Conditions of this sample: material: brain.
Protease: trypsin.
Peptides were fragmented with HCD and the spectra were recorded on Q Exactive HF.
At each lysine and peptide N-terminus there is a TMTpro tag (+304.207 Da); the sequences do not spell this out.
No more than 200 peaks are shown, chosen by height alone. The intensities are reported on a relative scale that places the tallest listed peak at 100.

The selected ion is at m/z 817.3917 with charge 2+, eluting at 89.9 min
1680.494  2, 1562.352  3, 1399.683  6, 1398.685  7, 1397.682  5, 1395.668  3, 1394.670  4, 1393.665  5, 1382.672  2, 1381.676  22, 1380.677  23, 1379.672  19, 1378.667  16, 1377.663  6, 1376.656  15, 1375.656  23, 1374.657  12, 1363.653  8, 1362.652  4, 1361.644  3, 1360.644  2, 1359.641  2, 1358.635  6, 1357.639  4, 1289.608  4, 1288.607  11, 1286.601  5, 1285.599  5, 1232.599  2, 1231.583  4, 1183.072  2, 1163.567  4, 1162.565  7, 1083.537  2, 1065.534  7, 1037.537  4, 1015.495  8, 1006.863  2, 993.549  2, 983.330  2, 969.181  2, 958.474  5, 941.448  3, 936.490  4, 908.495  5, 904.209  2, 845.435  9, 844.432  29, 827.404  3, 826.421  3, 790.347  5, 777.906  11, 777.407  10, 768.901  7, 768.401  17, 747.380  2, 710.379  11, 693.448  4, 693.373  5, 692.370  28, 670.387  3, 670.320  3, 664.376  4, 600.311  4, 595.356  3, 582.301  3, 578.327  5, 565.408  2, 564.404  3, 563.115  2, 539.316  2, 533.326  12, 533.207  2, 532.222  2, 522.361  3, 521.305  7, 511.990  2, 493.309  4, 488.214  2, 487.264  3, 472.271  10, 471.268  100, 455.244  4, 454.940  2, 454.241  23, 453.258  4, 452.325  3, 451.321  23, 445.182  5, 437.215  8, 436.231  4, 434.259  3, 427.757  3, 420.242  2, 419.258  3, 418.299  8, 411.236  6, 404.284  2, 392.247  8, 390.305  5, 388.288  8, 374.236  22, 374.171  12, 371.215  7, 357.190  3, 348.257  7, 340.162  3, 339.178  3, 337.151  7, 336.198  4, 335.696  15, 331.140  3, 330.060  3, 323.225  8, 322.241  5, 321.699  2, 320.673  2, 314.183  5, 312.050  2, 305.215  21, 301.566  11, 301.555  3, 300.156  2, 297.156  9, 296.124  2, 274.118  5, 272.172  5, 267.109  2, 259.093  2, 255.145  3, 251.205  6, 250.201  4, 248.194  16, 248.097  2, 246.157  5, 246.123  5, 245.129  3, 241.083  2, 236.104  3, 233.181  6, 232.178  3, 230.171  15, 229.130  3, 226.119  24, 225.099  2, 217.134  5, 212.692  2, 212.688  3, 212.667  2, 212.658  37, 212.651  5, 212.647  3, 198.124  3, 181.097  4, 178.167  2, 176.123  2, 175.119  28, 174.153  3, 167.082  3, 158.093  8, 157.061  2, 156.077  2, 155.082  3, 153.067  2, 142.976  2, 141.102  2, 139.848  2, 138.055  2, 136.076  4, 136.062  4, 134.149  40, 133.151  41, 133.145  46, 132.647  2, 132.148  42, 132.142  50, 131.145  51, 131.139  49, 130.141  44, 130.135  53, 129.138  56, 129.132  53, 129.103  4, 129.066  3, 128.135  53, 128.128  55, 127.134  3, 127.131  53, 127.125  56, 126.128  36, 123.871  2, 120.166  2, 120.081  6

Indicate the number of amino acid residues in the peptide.
Residues: 11.

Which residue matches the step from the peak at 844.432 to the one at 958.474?
The gap comes to 114.042. The residue that fits is asparagine (N), residue mass 114.043.

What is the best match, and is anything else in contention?
S(+79.97)FGNPFEPQAR, 0.99

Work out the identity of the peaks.
imm(F) = 120.081; tag reporter = 126.128; tag reporter = 127.125; tag reporter = 127.131; tag reporter = 127.134; tag reporter = 128.128; tag reporter = 128.135; tag reporter = 129.132; tag reporter = 129.138; tag reporter = 130.135; tag reporter = 130.141; tag reporter = 131.139; tag reporter = 131.145; tag reporter = 132.142; tag reporter = 132.148; tag reporter = 133.145; tag reporter = 133.151; tag reporter = 134.149; y1-NH3 = 158.093; y1 = 175.119; y1 13C = 176.123; y2-NH3 = 229.130; y2 = 246.157; PQA internal = 297.156; whole tag = 305.215; y3-NH3 = 357.190; PFE internal = 374.171; y4-H2O = 453.258; y4-NH3 = 454.241; y4-NH3 13C = 455.244; y4 = 471.268; y4 13C = 472.271; NPFE internal = 488.214; b2-H3PO4 = 521.305; b3-H3PO4 = 578.327; y5-H2O = 582.301; y5 = 600.311; PFEPQA internal = 670.320; b4-H3PO4 = 692.370; b4-H3PO4 13C = 693.373; y6 = 747.380; parent-H3PO4 2+ = 768.401; parent-H3PO4 2+ 13C = 768.901; b4 = 790.347; y7-H2O = 826.421; y7-NH3 = 827.404; y7 = 844.432; y7 13C = 845.435; b6-H3PO4 = 936.490; y8-NH3 = 941.448; y8 = 958.474; y9 = 1015.495; b7-H3PO4 = 1065.534; y10 = 1162.565; y10 13C = 1163.567